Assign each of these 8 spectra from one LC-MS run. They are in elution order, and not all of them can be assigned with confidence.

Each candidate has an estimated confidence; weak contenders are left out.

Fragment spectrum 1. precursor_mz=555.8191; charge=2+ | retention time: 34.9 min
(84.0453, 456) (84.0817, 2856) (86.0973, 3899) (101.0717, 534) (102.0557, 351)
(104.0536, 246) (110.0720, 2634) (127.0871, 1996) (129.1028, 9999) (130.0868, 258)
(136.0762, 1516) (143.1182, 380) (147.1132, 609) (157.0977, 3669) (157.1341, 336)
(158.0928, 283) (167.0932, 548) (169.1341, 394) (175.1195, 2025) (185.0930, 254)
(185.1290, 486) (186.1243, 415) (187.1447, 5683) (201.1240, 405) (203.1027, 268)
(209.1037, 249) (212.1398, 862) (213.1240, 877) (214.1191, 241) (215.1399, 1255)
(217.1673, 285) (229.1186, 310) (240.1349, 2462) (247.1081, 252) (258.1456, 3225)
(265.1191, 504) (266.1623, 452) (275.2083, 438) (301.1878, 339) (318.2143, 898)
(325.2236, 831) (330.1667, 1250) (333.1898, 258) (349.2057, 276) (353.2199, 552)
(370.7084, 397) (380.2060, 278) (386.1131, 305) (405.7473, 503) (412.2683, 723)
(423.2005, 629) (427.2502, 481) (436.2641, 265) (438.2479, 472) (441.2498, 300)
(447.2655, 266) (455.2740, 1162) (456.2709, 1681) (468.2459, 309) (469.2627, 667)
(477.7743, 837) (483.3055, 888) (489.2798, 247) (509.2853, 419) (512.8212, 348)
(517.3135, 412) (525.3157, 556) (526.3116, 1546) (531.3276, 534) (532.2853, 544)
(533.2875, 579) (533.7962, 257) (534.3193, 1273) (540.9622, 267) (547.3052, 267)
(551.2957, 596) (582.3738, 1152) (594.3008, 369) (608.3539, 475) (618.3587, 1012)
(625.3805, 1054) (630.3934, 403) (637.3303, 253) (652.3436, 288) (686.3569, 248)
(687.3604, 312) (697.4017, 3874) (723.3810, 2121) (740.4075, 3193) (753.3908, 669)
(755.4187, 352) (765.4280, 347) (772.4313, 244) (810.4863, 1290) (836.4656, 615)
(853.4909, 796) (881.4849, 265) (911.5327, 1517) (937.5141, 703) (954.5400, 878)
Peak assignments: 84.08: immonium K-NH3; 86.10: immonium L/I; 110.07: immonium H; 129.10: a2; 130.09: y1-NH3; 147.11: y1; 157.10: b2; 187.14: internal TI-CO; 201.12: internal VT; 209.10: internal AH; 215.14: internal TI; 229.12: internal ID; 240.13: b3-H2O; 258.15: b3; 301.19: y2-NH3; 318.21: y2; 330.17: internal TID; 353.22: b4-H2O; 370.71: y6++; 380.21: internal AHK[Carbamyl]; 423.20: internal DVAH; 427.25: y7++; 438.25: y3-NH3; 455.27: y3; 468.25: b5-H2O; 469.26: y8-NH3++; 477.77: y8++; 509.29: y4-NH3; 526.31: y4; 547.31: precursor-NH3++; 608.35: y5-NH3; 625.38: y5; 723.38: y6-NH3; 740.41: y6; 836.47: y7-NH3; 853.49: y7; 937.51: y8-NH3; 954.54: y8
Top hit: GVTIDVAHK[Carbamyl]K, 90%
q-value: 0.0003; Protein: Elongation factor 1-alpha (tuf, Q6LXI1); Location: 70-79; Species: Methanococcus maripaludis

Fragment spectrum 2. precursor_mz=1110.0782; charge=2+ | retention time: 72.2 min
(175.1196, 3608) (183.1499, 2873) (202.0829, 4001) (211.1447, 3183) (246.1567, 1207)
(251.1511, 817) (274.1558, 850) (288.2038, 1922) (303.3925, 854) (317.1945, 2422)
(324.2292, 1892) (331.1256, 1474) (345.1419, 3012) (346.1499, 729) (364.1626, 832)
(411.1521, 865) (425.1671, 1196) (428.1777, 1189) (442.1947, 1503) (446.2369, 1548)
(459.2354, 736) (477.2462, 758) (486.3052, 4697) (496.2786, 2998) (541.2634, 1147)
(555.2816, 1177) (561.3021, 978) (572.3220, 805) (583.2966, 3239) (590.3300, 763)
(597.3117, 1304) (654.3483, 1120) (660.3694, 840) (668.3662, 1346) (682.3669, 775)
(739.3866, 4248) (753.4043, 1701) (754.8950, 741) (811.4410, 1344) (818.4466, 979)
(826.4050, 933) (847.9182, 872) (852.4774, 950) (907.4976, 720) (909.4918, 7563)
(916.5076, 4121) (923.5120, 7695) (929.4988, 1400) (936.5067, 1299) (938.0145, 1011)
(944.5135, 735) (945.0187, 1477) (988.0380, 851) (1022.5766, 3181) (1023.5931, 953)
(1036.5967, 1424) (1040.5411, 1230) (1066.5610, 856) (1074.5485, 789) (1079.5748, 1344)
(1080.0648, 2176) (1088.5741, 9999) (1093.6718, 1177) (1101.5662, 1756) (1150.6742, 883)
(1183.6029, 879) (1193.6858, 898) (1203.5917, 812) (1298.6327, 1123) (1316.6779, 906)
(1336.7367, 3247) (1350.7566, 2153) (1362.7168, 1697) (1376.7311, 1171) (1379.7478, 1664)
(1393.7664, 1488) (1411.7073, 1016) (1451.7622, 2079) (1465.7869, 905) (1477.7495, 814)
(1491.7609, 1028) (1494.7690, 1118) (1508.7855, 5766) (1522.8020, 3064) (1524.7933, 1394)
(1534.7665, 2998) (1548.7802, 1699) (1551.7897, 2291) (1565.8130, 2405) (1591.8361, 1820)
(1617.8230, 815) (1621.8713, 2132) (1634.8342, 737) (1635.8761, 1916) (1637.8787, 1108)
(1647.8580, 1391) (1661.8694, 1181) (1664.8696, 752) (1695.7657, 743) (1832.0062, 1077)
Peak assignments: 175.12: y1; 202.08: b2; 246.16: y2; 317.19: y3; 324.23: internal PIL; 331.13: b3; 411.15: b4-NH3; 428.18: b4; 446.24: y4; 496.28: internal PILGD; 541.26: b5; 583.30: y5; 654.35: b6; 682.37: y6; 739.39: y7; 754.90: y14++; 852.48: y8; 909.49: y9; 936.51: y18-NH3++; 945.02: y18++; 1022.58: y10; 1066.56: y20++; 1101.57: precursor-NH3++; 1150.67: y11; 1336.74: y12; 1376.73: y13-NH3; 1393.77: y13; 1491.76: y14-NH3; 1508.79: y14; 1548.78: y15-NH3; 1565.81: y15; 1661.87: y16-NH3
Top hit: SNEPILGDGE[Carbamidomethyl]KIGLGVHEAAR, 70%; else other, 30%

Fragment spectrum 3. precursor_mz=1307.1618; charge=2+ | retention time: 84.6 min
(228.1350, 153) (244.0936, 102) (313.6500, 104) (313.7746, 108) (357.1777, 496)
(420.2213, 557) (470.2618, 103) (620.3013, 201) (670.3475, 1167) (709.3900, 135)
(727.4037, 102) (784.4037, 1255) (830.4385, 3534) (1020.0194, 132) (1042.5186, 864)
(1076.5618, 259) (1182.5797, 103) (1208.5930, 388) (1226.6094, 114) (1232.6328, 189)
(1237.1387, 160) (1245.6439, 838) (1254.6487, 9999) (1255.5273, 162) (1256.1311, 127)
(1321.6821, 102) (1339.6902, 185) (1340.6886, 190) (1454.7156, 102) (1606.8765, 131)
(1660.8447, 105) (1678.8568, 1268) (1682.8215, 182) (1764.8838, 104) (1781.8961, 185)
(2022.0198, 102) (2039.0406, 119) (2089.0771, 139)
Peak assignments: 228.14: b2; 357.18: b3; 420.22: y4; 470.26: b4; 620.30: y6; 709.39: b7-H2O; 727.40: b7; 830.44: y8; 1042.52: y10
Top hit: INEIGTVVDLD[Carbamidomethyl]LTMPDPIAESSAR, 15%; else INEIGTVVD[Carbamidomethyl]LDLTMPDPIAESSAR, 15%; else INEIGTVVDLDLTM[Carbamidomethyl]PDPIAESSAR, 10%; else other, 60%
Same sequence; the site is what is uncertain.

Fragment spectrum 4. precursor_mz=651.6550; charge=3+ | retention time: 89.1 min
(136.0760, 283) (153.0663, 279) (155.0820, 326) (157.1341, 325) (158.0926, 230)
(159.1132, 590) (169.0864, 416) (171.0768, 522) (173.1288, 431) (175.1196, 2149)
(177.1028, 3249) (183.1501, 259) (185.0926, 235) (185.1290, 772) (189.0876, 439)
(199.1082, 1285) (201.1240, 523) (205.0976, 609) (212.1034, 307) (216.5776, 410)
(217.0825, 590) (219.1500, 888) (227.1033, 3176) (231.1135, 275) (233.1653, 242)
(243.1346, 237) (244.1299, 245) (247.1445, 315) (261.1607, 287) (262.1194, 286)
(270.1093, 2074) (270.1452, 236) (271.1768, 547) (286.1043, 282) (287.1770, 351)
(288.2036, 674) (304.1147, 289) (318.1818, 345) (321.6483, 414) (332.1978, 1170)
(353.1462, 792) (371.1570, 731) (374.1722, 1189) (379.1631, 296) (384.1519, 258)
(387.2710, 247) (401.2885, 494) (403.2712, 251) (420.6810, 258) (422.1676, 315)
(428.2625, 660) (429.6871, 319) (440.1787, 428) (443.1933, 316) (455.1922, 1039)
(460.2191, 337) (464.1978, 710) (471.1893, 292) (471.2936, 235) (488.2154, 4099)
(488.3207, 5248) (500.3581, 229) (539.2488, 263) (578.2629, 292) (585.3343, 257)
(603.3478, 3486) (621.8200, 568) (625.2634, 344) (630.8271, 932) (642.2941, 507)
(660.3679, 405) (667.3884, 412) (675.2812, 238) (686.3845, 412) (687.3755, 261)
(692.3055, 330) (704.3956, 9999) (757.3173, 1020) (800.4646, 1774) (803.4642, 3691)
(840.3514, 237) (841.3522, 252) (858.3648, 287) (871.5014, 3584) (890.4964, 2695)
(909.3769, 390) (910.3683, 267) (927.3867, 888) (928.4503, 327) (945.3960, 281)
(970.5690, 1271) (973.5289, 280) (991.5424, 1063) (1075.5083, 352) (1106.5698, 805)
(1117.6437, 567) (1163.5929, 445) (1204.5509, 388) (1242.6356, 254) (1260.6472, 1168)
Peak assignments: 155.08: internal PG; 158.09: y1-NH3; 171.08: internal TS-H2O; 173.13: internal VT-CO; 175.12: y1; 177.10: a2; 189.09: internal TS; 199.11: internal PE-CO; 201.12: internal VT; 205.10: b2; 212.10: internal NP; 217.08: internal DT; 227.10: internal PE; 262.12: internal FN; 270.11: internal PGD; 271.18: y2-NH3; 286.10: internal DTS-H2O; 288.20: y2; 304.11: internal DTS; 371.16: internal PGDT; 374.17: internal FPE; 384.15: internal NPGD; 401.29: y3; 471.29: y4-NH3; 488.22: internal PEFN; 488.32: y4; 578.26: b5; 585.33: y5-H2O; 603.35: y5; 621.82: y12-H2O++; 630.83: y12++; 642.29: internal PEFNPG; 675.28: b6-NH3; 686.38: y6-H2O; 687.38: y6-NH3; 692.31: b6; 704.40: y6; 803.46: y7; 890.50: y8; 973.53: y9-H2O; 991.54: y9; 1106.57: y10; 1163.59: y11; 1242.64: y12-H2O; 1260.65: y12
Top hit: GFPEFNPGDTSVTDSLLR via the M+1 peak, 99%
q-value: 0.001

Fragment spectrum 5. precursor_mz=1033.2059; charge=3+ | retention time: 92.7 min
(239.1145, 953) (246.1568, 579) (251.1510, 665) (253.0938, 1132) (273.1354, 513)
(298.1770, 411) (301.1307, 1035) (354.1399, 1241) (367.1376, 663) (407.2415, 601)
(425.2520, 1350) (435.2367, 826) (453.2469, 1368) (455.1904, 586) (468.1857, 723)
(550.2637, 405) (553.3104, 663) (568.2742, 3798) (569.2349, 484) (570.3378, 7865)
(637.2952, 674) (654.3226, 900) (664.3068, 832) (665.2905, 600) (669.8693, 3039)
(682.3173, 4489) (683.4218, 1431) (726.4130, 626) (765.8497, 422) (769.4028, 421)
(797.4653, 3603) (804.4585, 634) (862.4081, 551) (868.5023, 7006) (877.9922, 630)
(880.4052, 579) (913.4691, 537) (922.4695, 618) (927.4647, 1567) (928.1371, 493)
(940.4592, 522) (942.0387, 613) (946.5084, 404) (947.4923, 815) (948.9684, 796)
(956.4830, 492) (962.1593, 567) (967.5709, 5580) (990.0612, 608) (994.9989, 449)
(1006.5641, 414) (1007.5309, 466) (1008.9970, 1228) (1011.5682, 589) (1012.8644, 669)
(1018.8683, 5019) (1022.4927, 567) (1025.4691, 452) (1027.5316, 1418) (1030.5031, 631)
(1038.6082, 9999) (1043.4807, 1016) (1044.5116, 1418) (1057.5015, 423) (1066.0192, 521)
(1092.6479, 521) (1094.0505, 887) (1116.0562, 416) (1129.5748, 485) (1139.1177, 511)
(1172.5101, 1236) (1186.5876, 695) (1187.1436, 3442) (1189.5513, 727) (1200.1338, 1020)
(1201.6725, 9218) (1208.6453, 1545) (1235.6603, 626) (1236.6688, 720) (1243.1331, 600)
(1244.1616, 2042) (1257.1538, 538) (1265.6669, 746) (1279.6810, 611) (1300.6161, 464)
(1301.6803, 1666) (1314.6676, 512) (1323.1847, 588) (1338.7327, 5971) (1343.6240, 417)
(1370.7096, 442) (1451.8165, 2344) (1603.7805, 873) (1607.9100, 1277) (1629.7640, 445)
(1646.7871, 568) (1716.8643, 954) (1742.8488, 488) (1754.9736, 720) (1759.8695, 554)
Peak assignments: 239.11: internal TH; 246.16: y2; 251.15: internal IH; 253.09: internal HD; 273.14: internal HY-CO; 298.18: b3-H2O; 301.13: internal HY; 354.14: internal THD; 367.14: internal HDN; 407.24: internal GVIH; 425.25: a4; 435.24: b4-H2O; 453.25: b4; 455.19: internal TTHD; 468.19: internal THDN; 550.26: b5-H2O; 553.31: y6-NH3; 568.27: b5; 570.34: y6; 654.32: a6; 664.31: b6-H2O; 665.29: b6-NH3; 669.87: y13++; 682.32: b6; 683.42: y7; 726.41: y14++; 765.85: b13-NH3++; 797.47: y8; 804.46: y16++; 862.41: b8-H2O; 868.50: y9; 877.99: y17++; 928.14: y25+++; 940.46: b16-NH3++; 948.97: b16++; 967.57: y10; 1025.47: b9-H2O; 1027.53: precursor-NH3+++; 1030.50: b17++; 1038.61: y11; 1043.48: b9; 1057.50: b18-NH3++; 1066.02: b18++; 1200.13: y22-NH3++; 1201.67: y12; 1208.65: y22++; 1257.15: y23-NH3++; 1265.67: y23++; 1314.67: y24-NH3++; 1323.18: y24++; 1338.73: y13; 1343.62: b11; 1451.82: y14; 1607.91: y16; 1629.76: b14-NH3; 1646.79: b14; 1742.85: b15-NH3; 1754.97: y17; 1759.87: b15
Top hit: ITTHDNPTYEK[Carbamyl]FGVIHYAVANIPGAVAR, 90%
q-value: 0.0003; Protein: Alanine dehydrogenase (ald, Q6LX40); Location: 281-308; Species: Methanococcus maripaludis

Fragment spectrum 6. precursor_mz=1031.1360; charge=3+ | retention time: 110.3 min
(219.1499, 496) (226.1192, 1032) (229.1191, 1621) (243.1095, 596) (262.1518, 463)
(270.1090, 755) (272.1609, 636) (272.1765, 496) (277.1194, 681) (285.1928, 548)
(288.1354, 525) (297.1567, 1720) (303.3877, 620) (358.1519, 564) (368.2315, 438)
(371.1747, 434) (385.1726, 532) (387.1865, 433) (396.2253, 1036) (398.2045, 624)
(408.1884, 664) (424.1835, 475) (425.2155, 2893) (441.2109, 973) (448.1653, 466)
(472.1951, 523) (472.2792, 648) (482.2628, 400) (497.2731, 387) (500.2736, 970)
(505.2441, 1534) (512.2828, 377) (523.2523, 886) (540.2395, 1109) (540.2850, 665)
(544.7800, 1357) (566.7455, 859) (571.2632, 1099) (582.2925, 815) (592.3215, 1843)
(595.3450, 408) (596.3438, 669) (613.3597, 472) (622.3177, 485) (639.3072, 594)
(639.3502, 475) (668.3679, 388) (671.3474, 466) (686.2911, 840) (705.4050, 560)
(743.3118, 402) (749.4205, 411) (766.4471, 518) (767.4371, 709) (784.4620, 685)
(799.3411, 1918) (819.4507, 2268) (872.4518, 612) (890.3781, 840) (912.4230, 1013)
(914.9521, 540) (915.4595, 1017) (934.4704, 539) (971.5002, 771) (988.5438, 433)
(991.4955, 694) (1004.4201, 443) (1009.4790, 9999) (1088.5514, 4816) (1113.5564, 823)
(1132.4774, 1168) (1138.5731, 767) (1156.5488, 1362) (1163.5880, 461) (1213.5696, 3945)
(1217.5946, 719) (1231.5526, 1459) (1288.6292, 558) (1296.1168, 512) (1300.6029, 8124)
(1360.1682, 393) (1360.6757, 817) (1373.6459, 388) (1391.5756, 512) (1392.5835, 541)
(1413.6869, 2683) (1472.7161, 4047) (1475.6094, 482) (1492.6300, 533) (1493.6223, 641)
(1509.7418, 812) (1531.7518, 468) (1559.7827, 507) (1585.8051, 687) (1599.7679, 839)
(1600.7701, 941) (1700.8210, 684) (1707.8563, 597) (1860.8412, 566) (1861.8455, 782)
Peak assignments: 243.11: internal NQ; 262.15: y2; 288.14: internal TW; 358.15: b3; 371.17: internal PLC[Carbamidomethyl]; 408.19: y3-NH3; 425.22: y3; 448.17: internal C[Carbamidomethyl]TW; 472.20: b4; 505.24: y8++; 540.24: y4; 566.75: b10++; 571.26: b5; 639.31: y5; 686.29: b6; 743.31: b7; 799.34: y6; 890.38: b8; 912.42: y7; 1004.42: b9; 1009.48: y8; 1132.48: b10; 1156.55: y9; 1213.57: y10; 1231.55: b11; 1300.60: y11; 1391.58: b12; 1392.58: b12 isotope; 1413.69: y12; 1475.61: b13-NH3; 1492.63: b13; 1493.62: b13 isotope; 1599.77: y13; 1600.77: y13 isotope; 1700.82: y14; 1860.84: y15; 1861.85: y15 isotope
Top hit: GHYNVN[Deamidated]GFNQVC[Carbamidomethyl]TWISGFPLC[Carbamidomethyl]VDYSR, 99%
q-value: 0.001

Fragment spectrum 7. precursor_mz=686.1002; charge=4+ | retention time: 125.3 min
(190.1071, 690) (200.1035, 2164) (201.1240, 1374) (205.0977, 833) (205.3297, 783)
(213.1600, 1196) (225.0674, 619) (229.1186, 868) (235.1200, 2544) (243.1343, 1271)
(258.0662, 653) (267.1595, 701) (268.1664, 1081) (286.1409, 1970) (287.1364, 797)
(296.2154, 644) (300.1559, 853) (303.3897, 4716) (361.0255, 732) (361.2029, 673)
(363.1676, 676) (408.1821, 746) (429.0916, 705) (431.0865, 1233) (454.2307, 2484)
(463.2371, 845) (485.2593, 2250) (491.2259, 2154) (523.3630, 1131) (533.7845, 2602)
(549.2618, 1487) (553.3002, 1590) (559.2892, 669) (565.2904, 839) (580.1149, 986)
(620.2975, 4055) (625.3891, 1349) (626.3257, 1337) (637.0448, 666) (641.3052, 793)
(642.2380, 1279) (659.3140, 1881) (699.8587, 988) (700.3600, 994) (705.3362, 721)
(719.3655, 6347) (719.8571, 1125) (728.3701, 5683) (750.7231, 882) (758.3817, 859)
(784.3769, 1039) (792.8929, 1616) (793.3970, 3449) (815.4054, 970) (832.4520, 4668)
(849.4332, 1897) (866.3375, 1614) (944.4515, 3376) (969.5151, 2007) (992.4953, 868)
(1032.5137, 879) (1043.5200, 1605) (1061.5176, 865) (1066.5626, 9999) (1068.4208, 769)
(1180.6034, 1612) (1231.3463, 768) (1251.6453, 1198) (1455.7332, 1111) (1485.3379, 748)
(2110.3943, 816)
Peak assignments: 200.10: b2; 201.12: internal EV-CO; 205.10: internal GF; 213.16: internal VL; 229.12: internal EV; 235.12: internal PH; 243.13: internal LE; 268.17: internal PAV; 286.14: internal VGE; 287.14: b3; 300.16: internal LEG; 454.23: internal PAVGE; 485.26: y8++; 491.23: b5; 533.78: y9++; 549.26: y4; 553.30: internal PAVGEV; 620.30: y5; 626.33: y11++; 641.31: b7-H2O; 659.31: b7; 699.86: y12++; 700.36: y12++ isotope; 719.37: y6; 719.86: y13-NH3++; 728.37: y13++; 750.72: y21+++; 758.38: b8; 784.38: y14-NH3++; 792.89: y14++; 793.40: y14++ isotope; 815.41: b9; 832.45: y7; 849.43: y15++; 944.45: b10; 969.52: y8; 1043.52: b11; 1066.56: y9; 1180.60: y10; 1251.65: y11; 1455.73: y13
Top hit: AQSGFPAVGEVLEGFANPHLVAGWMR via the M+1 peak, 99%
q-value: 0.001; Protein: Fructose-1,6-bisphosphate aldolase/phosphatase (fbp, A0A2L1C9W3); Location: 241-266; Species: Methanococcus maripaludis

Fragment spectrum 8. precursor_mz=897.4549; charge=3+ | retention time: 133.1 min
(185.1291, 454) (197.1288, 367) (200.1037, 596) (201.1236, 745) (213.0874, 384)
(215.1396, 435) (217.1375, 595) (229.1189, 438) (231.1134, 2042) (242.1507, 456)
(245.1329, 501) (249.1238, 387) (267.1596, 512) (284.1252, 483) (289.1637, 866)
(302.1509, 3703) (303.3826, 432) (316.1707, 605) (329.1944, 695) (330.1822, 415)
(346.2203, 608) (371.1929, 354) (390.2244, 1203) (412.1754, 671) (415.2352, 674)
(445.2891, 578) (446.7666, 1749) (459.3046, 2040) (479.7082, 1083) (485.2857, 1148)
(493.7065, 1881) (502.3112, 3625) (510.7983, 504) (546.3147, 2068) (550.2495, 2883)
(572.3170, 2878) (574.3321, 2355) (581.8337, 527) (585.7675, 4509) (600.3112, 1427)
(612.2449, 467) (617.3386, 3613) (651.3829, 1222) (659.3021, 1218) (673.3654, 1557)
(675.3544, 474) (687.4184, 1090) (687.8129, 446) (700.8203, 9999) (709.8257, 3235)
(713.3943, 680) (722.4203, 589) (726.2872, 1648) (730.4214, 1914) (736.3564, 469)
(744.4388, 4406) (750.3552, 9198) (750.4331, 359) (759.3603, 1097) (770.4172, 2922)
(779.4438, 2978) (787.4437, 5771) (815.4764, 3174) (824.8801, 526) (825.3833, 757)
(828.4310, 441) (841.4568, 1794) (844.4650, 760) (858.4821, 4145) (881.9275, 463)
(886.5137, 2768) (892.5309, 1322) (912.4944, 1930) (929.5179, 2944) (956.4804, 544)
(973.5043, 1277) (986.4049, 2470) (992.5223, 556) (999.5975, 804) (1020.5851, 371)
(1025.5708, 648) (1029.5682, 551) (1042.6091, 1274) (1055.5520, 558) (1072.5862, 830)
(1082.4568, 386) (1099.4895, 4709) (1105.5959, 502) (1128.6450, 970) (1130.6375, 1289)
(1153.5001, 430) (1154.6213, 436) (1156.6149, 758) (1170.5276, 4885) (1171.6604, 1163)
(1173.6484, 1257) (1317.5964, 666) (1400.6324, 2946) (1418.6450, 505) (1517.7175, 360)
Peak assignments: 200.10: internal AAG; 242.15: internal AGL; 284.13: b3; 316.17: internal MLA; 329.19: y2-NH3; 346.22: y2; 415.24: internal VMLA; 445.29: y3; 485.29: y4-NH3; 502.31: y4; 600.31: y5-NH3; 612.24: b6; 617.34: y5; 713.39: y6-NH3; 726.29: b7; 730.42: y6; 770.42: y7-NH3; 787.44: y7; 841.46: y8-NH3; 844.47: y16-NH3++; 858.48: y8; 912.49: y9-NH3; 929.52: y9; 986.40: b9; 1025.57: y10-NH3; 1042.61: y10; 1082.46: b10-NH3; 1099.49: b10; 1153.50: b11-NH3; 1156.61: y11-NH3; 1170.53: b11; 1173.65: y11; 1317.60: b12; 1400.63: b13-H2O; 1418.65: b13; 1517.72: b14
Top hit: APDPAC[Carbamidomethyl]NPYLAFTVMLAAGLDGVK[Carbamyl]R, 90%
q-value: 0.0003; Protein: Glutamine synthetase (glnA, O59648); Location: 339-363; Species: Methanococcus maripaludis

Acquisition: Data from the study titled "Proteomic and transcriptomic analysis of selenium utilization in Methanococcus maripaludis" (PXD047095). The material is from Methanococcus maripaludis. Sample conditions: strain: JJ (DSM 2067); genome: CP026606; material: cells; medium: McSe medium. Enzyme used for proteolysis: trypsin. Note that the data were acquired on Q Exactive with HCD fragmentation.